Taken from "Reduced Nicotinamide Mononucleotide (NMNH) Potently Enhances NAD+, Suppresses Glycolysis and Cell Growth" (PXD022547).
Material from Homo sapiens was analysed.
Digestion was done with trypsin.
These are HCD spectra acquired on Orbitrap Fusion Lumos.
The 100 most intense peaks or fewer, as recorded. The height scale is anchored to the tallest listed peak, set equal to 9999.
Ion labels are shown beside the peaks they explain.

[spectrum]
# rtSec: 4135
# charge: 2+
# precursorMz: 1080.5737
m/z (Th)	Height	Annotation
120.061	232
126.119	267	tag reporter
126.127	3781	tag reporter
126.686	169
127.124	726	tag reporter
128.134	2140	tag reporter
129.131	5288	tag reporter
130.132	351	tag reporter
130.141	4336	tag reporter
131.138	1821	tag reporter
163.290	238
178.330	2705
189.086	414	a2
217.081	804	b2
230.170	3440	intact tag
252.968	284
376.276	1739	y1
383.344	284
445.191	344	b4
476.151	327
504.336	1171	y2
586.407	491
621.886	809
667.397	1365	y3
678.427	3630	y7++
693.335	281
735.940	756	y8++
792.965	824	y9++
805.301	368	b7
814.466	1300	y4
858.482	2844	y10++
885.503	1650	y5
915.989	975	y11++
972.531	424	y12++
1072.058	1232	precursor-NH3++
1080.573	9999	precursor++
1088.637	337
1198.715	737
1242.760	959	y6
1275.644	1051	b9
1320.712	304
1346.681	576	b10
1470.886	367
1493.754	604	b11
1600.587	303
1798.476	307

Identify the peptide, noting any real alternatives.
* SEIDMNDIK(+229.16)AFYQK(+229.16) (confidence 0.99)